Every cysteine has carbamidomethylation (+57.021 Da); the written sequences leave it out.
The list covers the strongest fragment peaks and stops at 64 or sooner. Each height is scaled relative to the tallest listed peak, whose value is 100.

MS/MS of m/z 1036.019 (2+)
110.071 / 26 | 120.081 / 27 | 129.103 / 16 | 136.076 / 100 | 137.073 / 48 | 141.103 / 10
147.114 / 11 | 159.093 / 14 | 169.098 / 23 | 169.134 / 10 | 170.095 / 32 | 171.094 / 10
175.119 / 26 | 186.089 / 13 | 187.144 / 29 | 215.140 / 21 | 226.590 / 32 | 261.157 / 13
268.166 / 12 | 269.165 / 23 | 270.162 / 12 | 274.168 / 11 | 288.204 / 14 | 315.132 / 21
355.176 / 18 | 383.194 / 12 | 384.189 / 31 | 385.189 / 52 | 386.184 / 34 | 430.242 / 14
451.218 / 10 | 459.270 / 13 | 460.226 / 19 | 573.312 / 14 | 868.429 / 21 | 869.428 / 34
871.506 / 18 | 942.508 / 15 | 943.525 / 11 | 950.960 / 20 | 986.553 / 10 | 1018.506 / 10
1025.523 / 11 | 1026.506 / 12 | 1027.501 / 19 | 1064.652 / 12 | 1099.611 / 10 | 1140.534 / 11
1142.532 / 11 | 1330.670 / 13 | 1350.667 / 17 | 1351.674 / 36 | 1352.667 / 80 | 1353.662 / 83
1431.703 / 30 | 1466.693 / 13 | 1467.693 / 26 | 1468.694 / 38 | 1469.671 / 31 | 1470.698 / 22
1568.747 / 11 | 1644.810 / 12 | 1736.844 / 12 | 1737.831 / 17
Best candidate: GQQINVTCEVQQLLGNNR
Probability correct: 0.75
Not ruled out: none of these (prob. 0.25)
Neutral mass: 2070.023 Da
Ions assigned: {"175.12": "y1", "186.09": "b2", "386.18": "y3-NH3", "460.23": "y4", "573.31": "y5", "942.51": "y8", "1027.50": "p-NH3^2", "1330.67": "y11", "1431.70": "y12", "1644.81": "y14"}

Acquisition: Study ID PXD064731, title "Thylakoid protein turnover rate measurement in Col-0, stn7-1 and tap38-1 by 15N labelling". Species of origin: Arabidopsis thaliana. Recorded for this sample: strain: Col-0; genotype: wild type; treatment: 15N metabolic labelling. Proteins were digested with trypsin. The instrument was Orbitrap Exploris 240, and the fragmentation method was HCD.